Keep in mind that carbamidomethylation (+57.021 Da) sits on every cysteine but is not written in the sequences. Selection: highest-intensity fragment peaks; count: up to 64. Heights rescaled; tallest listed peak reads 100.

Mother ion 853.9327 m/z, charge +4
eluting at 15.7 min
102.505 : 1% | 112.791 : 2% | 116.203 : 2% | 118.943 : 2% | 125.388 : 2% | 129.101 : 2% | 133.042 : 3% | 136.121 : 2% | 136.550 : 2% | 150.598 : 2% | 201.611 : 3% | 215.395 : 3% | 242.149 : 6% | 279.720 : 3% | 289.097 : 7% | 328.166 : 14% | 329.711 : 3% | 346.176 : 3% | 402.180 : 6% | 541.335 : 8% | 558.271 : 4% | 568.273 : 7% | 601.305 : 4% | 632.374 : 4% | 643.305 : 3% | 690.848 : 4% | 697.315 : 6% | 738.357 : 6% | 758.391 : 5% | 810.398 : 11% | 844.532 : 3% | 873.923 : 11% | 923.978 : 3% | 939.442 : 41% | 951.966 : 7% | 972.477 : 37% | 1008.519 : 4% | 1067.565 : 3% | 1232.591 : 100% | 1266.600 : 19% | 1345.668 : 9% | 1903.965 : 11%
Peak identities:
m/z 601.305: y5
m/z 738.357: y6 +H
m/z 972.477: y8 +PH
m/z 1232.591: y10 +PY
m/z 1345.668: y11 +I
m/z 758.391: y13(2+) +GL
m/z 873.923: y15(2+) +CA
m/z 951.966: y17(2+) +GV
m/z 1008.519: y18(2+) +L
m/z 568.273: b5
m/z 697.315: b6 +E
m/z 810.398: b7 +I
m/z 939.442: b8 +E
m/z 1266.600: b11-18
m/z 242.149: AGL internal
m/z 289.097: CAG internal
m/z 328.166: PFT-18 internal
m/z 346.176: PFT internal
m/z 402.180: CAGL internal
m/z 133.042: imm. C(cam)
Sequence: DTTHLEIEPFTLLGVCAGLIPYPHHNQSPR (confidence 0.90)
Chemical formula: C153H234N42O45S; Mass error: -0.5 ppm; Intensity explained: 81%; Neutral mass: 3411.702 Da

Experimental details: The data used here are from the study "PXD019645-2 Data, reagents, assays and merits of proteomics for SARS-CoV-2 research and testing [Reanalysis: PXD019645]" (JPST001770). Proteins were proteolysed with trypsin. Spectrometer: Orbitrap Fusion Lumos.